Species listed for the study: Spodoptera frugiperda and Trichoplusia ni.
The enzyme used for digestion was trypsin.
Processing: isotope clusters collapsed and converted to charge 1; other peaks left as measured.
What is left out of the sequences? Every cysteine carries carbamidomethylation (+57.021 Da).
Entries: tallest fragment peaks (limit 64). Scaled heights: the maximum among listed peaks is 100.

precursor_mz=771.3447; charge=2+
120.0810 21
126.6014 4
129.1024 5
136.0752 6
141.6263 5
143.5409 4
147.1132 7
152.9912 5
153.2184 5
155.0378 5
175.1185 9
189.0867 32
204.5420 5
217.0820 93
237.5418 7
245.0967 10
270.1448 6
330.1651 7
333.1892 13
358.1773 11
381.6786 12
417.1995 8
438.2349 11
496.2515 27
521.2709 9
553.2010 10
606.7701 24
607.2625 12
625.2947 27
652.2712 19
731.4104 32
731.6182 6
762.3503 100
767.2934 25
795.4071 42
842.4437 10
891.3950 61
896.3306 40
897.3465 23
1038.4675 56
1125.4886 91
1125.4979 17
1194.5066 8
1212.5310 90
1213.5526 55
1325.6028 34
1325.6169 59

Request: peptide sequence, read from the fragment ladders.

The precursor at m/z 771.3447 with charge 2+ has a neutral mass of 1540.675 Da.

y series, read from the C-terminus, starting from water plus a proton (19.018):
y1 175.1185: +156.1007 = R
y3 333.1892: +158.0707 = tentatively A + S, or G + T, order unknown
y4 496.2515: +163.0623 = Y
y5 625.2947: +129.0432 = E
y6 762.3503: +137.0556 = H
y7 891.3950: +129.0447 = E
y8 1038.4675: +147.0725 = F
y9 1125.4979: +87.0304 = S
y10 1212.5310: +87.0331 = S
y11 1325.6169: +113.0859 = L/I
The whole peptide (MH+) lies 216.07 above the last y ion, matching tentatively D + T, or E + S, order unknown

Starting from a proton (1.007), the b series reads from the N-terminus:
b2 217.0820: +216.0747 = tentatively D + T, or E + S, order unknown
b3 330.1651: +113.0831 = L/I
b4 417.1995: +87.0344 = S

These steps get as far as [216.0747]LSSFEHEY[158.0707]R, leaving the gaps open. Mass does not tell L from I, so L stands for either.

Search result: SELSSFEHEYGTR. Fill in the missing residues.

216.0747: SE, 216.075 by calculation
158.0707: GT, 158.069 by calculation
Total: 1540.679 Da calculated, 1540.675 Da from the precursor.

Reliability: 0.99
Labelled peaks:
120.0810	F immonium
136.0752	Y immonium
175.1185	y(1)
189.0867	a(2)
217.0820	b(2)
330.1651	b(3)
333.1892	y(3)
381.6786	y(6)^2
417.1995	b(4)
496.2515	y(4)
606.7701	y(10)^2
625.2947	y(5)
762.3503	y(6)
891.3950	y(7)
1038.4675	y(8)
1125.4979	y(9)
1194.5066	y(10)-H2O
1212.5310	y(10)
1325.6169	y(11)